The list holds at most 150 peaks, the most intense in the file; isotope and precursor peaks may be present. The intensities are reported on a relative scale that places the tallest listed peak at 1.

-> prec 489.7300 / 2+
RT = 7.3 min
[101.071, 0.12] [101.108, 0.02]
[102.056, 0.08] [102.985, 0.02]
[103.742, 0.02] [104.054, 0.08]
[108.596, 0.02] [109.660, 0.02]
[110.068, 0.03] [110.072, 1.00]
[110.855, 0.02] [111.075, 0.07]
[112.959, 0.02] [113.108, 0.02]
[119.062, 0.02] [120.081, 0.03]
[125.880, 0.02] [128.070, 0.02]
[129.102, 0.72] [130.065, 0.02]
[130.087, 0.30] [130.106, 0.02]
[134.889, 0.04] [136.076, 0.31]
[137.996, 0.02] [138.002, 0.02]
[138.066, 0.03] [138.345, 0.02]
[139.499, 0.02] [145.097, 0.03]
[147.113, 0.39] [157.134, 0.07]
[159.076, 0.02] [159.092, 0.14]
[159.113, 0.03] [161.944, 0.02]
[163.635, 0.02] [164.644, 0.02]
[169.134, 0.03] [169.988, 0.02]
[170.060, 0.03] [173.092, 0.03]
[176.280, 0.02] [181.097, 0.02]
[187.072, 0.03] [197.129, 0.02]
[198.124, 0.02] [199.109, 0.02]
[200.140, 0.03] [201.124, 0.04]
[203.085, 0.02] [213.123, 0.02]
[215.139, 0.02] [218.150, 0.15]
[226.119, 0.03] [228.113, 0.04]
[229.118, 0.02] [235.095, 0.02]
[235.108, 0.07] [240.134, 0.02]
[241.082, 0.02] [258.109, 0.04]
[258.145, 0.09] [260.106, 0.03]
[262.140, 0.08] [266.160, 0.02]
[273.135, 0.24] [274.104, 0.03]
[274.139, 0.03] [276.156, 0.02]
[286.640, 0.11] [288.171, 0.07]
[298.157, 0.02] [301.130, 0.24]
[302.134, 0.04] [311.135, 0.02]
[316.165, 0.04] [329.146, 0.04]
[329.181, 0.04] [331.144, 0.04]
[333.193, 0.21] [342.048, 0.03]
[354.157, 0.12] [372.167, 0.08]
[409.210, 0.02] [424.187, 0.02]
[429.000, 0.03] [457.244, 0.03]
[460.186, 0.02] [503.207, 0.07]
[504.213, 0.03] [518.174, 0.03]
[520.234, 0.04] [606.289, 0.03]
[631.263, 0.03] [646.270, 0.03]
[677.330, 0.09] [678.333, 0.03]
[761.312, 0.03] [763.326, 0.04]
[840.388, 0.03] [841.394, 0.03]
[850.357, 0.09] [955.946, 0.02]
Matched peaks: 147.113 y1 +K, 333.193 y2 +W, 763.326 y6, 850.357 y7 +S, 646.270 b6, 129.102 y1-18, 130.087 y1-17, 316.165 y2-17, 198.124 b2-18, 199.109 b2-17, 101.108 a1, 102.056 imm(E), 159.092 imm(W), 130.106 y1-18 M+1
Matches: {"KSGEEDWK": "likely, 80%"}
Precursor neutral mass: 977.445 Da

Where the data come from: Source organism: Mus musculus. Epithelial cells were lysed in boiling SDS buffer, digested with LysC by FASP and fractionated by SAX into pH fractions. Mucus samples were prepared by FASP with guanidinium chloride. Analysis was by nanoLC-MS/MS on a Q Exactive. Sample details: fraction: SAX fraction pH 3. How were the ions fragmented? By HCD.